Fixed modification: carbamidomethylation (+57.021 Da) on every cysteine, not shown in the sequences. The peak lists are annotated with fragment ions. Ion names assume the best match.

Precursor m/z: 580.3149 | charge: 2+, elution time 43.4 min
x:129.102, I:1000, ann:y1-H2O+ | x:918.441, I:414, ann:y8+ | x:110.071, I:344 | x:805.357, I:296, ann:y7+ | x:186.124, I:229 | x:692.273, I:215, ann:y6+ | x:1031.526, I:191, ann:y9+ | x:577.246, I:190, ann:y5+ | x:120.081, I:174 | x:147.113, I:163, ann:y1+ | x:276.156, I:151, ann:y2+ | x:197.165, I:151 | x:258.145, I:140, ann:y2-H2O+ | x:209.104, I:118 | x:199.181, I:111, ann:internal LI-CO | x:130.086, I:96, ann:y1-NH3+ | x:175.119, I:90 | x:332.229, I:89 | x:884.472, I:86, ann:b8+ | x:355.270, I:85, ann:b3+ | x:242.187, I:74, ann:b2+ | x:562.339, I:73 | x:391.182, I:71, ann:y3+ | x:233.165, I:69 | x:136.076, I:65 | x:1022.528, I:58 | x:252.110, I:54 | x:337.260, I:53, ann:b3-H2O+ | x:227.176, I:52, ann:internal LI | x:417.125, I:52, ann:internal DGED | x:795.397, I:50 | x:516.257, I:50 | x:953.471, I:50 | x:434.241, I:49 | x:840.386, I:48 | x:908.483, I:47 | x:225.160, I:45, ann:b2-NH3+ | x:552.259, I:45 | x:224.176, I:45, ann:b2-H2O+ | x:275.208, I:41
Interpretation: KLIIDGEDEK
Confidence in the match: near certain, 99%
Close rivals: none found
Error: +1.7 ppm
Share of listed intensity explained: 65%
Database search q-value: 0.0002
Order not shown by the fragments: G6-E7

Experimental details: Enzymatic digestion was performed using trypsin. MS2 spectra: HCD, acquired on Orbitrap Exploris 480.